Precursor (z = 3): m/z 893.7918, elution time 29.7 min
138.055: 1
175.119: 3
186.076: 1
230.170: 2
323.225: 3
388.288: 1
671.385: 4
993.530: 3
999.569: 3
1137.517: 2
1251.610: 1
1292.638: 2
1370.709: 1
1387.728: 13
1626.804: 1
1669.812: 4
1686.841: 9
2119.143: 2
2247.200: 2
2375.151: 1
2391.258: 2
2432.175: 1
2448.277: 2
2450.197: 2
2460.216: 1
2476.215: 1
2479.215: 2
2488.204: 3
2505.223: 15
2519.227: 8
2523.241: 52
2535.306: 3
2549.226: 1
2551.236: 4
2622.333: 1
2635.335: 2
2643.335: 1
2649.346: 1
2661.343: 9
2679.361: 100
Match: GSSGGSGAK(tmtpro)PSDTASEATRPATLNR
Conf.: highly likely, 90%
Next best: n/a
PTMs: a TMTpro tag on K9
Elemental formula: C102[13C]7H184N34[15N]2O42
Calculated monoisotopic mass: 2678.3544 Da
Explained intensity: 58%
Backbone bonds with an ion: 11 of 24
Order not fixed by the main ion series: G5-S6, G7-A8, P10-D12, T13-E16, A17-R19, P20-N24
Peaks accounted for: [(175.12, "y1"), (671.39, "y6"), (993.53, "b9"), (999.57, "y9"), (1292.64, "b12"), (1370.71, "y13-NH3"), (1387.73, "y13"), (1669.81, "y16-NH3"), (1686.84, "y16"), (2119.14, "y17"), (2247.20, "y19"), (2391.26, "y21"), (2448.28, "y22"), (2488.20, "b24-NH3"), (2535.31, "y23"), (2622.33, "y24"), (2679.36, "precursor")]

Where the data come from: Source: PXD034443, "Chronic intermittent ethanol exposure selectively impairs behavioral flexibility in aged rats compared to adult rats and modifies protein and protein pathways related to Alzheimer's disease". organism=Rattus norvegicus. Sample conditions: material: hippocampus; time: young adult (8 weeks old at start); tmt mix: ethanol gavage and water gavage rats; fraction: 12. Proteolysis: trypsin. Instrument = Q Exactive HF.